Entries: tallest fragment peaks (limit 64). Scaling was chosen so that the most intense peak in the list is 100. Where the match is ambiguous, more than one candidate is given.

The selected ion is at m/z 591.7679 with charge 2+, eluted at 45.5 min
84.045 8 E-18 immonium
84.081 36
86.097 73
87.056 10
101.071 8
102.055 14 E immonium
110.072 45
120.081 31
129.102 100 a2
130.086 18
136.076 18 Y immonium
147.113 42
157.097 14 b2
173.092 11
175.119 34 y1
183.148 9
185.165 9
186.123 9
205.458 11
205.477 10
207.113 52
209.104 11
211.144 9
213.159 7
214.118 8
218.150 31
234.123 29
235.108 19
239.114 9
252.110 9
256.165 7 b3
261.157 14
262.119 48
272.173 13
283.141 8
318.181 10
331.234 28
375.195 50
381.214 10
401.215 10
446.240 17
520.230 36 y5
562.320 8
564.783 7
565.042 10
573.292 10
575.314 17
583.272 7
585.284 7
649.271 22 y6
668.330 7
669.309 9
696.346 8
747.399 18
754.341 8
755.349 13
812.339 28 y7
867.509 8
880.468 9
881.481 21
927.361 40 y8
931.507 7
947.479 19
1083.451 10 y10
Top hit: VGVDYEGGGC[Propionamide]R 0.99
PTMs: propionamide on C10 | Chemical formula: C48H75N15O18S | Matched intensity: 27% | Protein: Procollagen-lysine,2-oxoglutarate 5-dioxygenase 1 (PLOD1, Q02809) | Protein's organism: Homo sapiens | Observed mass: 1181.521 Da | Order not fixed by the main ion series: G7-C10

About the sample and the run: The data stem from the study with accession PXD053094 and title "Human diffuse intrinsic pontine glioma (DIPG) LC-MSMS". The sample analysed here came from Homo sapiens. The digestion used trypsin. Which instrument and fragmentation? Q Exactive HF and HCD.